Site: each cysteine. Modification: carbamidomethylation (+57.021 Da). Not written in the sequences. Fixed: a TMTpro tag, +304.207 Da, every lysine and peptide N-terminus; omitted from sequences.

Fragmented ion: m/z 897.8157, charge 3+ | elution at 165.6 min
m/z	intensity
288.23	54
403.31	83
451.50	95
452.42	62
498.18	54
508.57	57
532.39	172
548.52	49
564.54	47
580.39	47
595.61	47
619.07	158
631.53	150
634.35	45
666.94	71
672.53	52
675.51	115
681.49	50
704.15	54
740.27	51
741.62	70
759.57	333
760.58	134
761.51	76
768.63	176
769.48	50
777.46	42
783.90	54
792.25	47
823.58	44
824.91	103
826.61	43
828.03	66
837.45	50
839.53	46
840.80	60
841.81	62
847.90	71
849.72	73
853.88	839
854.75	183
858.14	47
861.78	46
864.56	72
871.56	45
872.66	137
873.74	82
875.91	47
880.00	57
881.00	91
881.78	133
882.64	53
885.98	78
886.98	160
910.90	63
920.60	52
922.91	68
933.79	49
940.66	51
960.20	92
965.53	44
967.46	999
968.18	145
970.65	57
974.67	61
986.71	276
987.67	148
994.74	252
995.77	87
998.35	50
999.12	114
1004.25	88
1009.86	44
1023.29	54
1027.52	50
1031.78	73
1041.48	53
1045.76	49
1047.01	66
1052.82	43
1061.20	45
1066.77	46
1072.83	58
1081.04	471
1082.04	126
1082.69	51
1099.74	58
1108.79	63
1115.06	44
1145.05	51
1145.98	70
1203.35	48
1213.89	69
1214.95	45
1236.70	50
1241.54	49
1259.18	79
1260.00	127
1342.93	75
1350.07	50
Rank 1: FDNSLINQIENLNIQVEDIR - high
Residues the ladder does not order: F1-N3, D18-R20
Explained peaks: y_3 (403.31) | y_4 (532.39) | b_8^2+ (619.07) | y_5 (631.53) | b_9^2+ (675.51) | b_3 (681.49) | y_6 (759.57) | y_6 isotope (760.58) | b_4 (768.63) | b_4 isotope (769.48) | y_14^2+ (849.72) | b_12^2+ (853.88) | y_7 (872.66) | y_7 isotope (873.74) | b_5 (881.78) | b_5 isotope (882.64) | b_14^2+ (967.46) | y_8 (986.71) | y_8 isotope (987.67) | b_6 (994.74) | b_6 isotope (995.77) | b_16^2+ (1081.04) | y_9 (1099.74) | b_7 (1108.79) | y_10 (1213.89) | y_10 isotope (1214.95) | y_11 (1342.93)

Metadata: The sample material stems from Homo sapiens. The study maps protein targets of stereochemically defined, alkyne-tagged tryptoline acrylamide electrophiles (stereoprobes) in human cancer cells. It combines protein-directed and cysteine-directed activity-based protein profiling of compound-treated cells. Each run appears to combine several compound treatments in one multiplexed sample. The protease here was trypsin. Fragmented using CID. Fragment m/z values are accurate only to about 0.5.